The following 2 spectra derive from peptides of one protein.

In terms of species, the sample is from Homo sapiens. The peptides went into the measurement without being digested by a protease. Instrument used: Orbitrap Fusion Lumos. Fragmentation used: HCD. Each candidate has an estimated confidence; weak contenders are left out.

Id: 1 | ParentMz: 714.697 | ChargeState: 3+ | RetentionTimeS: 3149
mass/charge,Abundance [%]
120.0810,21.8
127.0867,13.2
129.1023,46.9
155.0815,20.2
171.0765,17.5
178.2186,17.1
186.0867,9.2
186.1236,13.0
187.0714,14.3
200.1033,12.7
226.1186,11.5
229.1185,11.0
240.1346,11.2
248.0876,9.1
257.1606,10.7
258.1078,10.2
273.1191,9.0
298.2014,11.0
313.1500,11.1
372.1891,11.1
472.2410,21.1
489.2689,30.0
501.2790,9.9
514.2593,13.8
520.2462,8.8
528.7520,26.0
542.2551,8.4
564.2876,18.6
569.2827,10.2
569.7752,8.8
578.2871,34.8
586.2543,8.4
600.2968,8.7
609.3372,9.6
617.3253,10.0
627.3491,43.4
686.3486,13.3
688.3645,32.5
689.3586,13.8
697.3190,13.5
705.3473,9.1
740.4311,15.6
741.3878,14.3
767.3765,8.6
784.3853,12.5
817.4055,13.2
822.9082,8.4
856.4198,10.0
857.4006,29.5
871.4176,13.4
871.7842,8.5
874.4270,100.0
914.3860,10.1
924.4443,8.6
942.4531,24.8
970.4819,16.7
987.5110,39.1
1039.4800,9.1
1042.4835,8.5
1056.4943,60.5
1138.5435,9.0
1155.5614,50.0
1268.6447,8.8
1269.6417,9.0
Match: LKDDPSQSANVLGEAQKLND - secure
Fragment ions: [(186.0867, "AN internal"), (187.0714, "GE internal"), (200.1033, "AQ internal"), (248.0876, "y2"), (257.1606, "QK internal"), (258.1078, "GEA internal"), (273.1191, "SAN internal"), (313.1500, "PSQ internal"), (372.1891, "SANV internal"), (472.2410, "b4"), (489.2689, "y4"), (528.7520, "b10^2"), (569.7752, "b11-NH3^2"), (578.2871, "b11^2"), (600.2968, "y5-NH3"), (617.3253, "y5"), (688.3645, "y6"), (784.3853, "b7"), (817.4055, "y7"), (856.4198, "y8-H2O"), (857.4006, "y8-NH3"), (871.4176, "b8"), (874.4270, "y8"), (924.4443, "b9-H2O"), (942.4531, "b9"), (970.4819, "y9-NH3"), (987.5110, "y9"), (1039.4800, "b10-NH3"), (1056.4943, "b10"), (1138.5435, "b11-NH3"), (1155.5614, "b11"), (1268.6447, "b12"), (1269.6417, "b12 13C")]

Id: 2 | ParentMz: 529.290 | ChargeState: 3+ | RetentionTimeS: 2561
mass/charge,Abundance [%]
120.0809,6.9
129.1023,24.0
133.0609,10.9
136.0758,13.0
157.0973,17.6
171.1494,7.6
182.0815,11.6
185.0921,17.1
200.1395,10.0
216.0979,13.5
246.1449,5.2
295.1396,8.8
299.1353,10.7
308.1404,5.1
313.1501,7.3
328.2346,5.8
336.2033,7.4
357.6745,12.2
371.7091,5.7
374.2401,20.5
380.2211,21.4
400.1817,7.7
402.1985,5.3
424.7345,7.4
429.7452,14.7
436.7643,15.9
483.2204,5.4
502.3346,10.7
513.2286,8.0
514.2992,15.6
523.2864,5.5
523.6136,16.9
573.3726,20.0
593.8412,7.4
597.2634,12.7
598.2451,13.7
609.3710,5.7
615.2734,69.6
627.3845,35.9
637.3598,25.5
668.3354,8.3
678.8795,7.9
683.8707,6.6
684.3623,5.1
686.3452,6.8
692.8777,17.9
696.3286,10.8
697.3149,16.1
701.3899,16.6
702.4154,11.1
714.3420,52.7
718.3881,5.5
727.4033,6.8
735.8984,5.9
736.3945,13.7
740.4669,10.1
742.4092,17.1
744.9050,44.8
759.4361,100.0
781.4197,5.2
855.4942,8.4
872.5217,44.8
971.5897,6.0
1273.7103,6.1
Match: PSQSTNVLGEAKKLN - secure
Fragment ions: [(133.0609, "y1"), (157.0973, "a2"), (185.0921, "b2"), (200.1395, "AK internal"), (216.0979, "SQ internal"), (246.1449, "y2"), (295.1396, "b3-H2O"), (313.1501, "b3"), (328.2346, "AKK internal"), (371.7091, "y7-NH3^2"), (374.2401, "y3"), (380.2211, "y7^2"), (400.1817, "b4"), (402.1985, "STNV internal"), (436.7643, "y8^2"), (483.2204, "b5-H2O"), (502.3346, "y4"), (523.2864, "precursor-H2O^3"), (523.6136, "precursor-NH3^3"), (573.3726, "y5"), (593.8412, "y11^2"), (597.2634, "b6-H2O"), (598.2451, "b6-NH3"), (615.2734, "b6"), (637.3598, "y12^2"), (686.3452, "a7"), (692.8777, "y13-NH3^2"), (696.3286, "b7-H2O"), (697.3149, "b7-NH3"), (701.3899, "y13^2"), (702.4154, "y6"), (714.3420, "b7"), (727.4033, "b14^2"), (735.8984, "y14-H2O^2"), (736.3945, "y14-NH3^2"), (742.4092, "y7-NH3"), (744.9050, "y14^2"), (759.4361, "y7"), (855.4942, "y8-NH3"), (872.5217, "y8"), (971.5897, "y9"), (1273.7103, "y12")]

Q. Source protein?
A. Immunoglobulin G-binding protein A (spa, P38507, Staphylococcus aureus).

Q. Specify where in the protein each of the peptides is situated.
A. LKDDPSQSANVLGEAQKLND (68-87), PSQSTNVLGEAKKLN (133-147).

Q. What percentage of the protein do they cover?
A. 7% of the sequence (35 out of 508 residues).